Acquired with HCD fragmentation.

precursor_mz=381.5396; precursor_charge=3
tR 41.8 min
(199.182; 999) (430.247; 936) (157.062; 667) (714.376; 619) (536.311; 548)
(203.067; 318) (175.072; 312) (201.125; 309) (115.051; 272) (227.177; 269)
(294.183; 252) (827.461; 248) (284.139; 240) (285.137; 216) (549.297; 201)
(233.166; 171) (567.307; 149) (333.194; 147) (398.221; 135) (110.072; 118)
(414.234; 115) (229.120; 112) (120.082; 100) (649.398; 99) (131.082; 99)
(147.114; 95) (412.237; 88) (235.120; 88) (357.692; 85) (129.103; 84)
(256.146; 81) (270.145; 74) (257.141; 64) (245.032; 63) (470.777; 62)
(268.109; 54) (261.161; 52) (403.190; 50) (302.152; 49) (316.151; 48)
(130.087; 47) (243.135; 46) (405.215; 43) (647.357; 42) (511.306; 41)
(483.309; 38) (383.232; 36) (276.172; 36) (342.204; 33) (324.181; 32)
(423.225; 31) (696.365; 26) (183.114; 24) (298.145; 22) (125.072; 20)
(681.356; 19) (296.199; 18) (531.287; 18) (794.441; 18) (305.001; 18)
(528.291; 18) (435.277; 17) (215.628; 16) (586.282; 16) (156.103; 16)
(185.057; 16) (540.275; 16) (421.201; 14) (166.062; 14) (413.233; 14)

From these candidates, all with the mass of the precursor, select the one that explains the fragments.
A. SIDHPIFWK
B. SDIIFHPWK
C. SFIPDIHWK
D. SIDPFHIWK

SDIIFHPWK, option B. How many b and y ions match? 7 for A, 13 for B, 3 for C and 7 for D.

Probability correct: 99%
Interpreted peaks: 110.072 Imm-H, 120.082 Imm-F, 129.103 y1-18, 130.087 y1-17, 147.114 y1, 175.072 a2, 185.057 b2-18, 203.067 b2, 215.628 y3^2, 298.145 b3-18, 316.151 b3, 333.194 y2, 342.204 int(DII), 357.692 y5^2, 398.221 int(IFH), 412.237 y3-18, 414.234 y6^2, 421.201 int(HPW), 430.247 y3, 470.777 y7^2, 511.306 int(IIFH), 528.291 y8^2, 549.297 y4-18, 567.307 y4, 714.376 y5, 827.461 y6